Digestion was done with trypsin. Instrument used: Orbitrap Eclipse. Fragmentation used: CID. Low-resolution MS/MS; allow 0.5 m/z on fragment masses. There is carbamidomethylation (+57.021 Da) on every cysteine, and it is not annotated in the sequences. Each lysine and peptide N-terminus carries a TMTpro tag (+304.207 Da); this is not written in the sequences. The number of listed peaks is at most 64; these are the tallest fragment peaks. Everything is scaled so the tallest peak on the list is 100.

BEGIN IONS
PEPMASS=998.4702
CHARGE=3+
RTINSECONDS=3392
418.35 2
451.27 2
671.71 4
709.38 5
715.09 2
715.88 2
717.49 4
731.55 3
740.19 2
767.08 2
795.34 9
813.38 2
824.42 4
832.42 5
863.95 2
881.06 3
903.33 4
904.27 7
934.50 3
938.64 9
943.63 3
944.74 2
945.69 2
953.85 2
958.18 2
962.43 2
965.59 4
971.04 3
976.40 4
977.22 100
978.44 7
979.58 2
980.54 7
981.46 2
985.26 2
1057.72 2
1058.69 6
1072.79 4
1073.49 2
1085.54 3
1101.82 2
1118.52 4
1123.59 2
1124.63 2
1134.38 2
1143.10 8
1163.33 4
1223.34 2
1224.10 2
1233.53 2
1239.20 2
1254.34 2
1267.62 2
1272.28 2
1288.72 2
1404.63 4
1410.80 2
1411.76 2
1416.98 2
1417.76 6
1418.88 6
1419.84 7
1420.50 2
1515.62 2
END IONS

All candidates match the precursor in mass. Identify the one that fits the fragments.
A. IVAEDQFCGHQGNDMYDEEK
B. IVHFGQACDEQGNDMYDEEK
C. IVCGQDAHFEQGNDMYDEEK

Selected: A, IVAEDQFCGHQGNDMYDEEK. Series b and y, matched ions: 22 for A, 18 for B and 18 for C.

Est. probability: 99%
What each peak is:
b14 2+: 938.64
b11 2+: 795.34
b17 2+: 1143.10
y3: 709.38
b5: 832.42
y6: 1118.52
y9: 1404.63
b4: 717.49
y4: 824.42
b16 2+: 1085.54
b13 2+: 881.06
b10 2+: 731.55
y19 2+: 1288.72
b19 2+: 1272.28
y1: 451.27
y10-NH3: 1515.62
y18 2+: 1239.20
b1: 418.35
b8: 1267.62
y7: 1233.53